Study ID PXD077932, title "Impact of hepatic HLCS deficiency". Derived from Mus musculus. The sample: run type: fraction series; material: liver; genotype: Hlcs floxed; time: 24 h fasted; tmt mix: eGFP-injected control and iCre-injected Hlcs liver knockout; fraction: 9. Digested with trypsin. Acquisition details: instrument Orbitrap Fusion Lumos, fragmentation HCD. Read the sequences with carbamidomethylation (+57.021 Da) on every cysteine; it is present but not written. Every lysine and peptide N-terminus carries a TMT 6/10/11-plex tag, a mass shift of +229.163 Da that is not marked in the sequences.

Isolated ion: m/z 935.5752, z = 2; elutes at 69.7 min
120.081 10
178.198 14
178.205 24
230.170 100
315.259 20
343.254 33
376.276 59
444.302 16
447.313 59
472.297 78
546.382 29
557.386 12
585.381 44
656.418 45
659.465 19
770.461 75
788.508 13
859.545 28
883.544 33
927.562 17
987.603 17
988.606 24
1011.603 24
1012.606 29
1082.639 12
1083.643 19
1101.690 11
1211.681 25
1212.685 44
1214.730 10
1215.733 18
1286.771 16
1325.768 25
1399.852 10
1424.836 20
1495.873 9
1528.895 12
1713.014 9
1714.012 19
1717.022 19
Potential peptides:
  LELANIQAELVAK (secure)
PTMs: only the fixed ones; Monoisotopic mass: 1869.1341 Da; Mass error: +0.9 ppm; Explained intensity: 71%; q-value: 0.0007; Precursor neutral mass: 1869.136 Da
Annotated peaks: 230.170 -> cleaved tag, 472.297 -> b2+, 770.461 -> b5+, 447.313 -> y2+, 376.276 -> y1+, 656.418 -> b4+, 585.381 -> b3+, 883.544 -> b6+, 343.254 -> b1+, 1012.606 -> b7+ iso1, 546.382 -> y3+, 859.545 -> y6+, 1211.681 -> b9+, 1011.603 -> b7+, 315.259 -> a1+, 659.465 -> y4+, 987.603 -> y7+, 444.302 -> a2+, 788.508 -> y5+, 557.386 -> a3+, 1082.639 -> b8+, 1214.730 -> y9+